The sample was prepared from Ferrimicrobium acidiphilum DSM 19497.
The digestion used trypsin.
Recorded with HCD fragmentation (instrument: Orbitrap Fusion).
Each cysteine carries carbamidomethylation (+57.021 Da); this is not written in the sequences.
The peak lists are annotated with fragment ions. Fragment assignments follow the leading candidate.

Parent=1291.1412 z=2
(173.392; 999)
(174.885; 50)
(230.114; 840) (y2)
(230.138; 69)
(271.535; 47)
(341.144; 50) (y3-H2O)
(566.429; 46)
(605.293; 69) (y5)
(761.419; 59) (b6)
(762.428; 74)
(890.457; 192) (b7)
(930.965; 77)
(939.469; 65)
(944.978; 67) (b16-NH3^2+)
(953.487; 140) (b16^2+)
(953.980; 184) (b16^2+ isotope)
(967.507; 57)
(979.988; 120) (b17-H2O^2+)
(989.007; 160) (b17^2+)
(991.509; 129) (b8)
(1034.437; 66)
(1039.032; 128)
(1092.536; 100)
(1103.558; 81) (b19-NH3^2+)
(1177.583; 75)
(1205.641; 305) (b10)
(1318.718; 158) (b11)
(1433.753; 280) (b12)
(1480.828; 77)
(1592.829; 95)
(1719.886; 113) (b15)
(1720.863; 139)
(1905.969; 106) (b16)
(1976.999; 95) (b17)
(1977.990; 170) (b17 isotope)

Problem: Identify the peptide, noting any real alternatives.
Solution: RLFNMVETTILDGTQWAVFEPN
Confidence: 0.99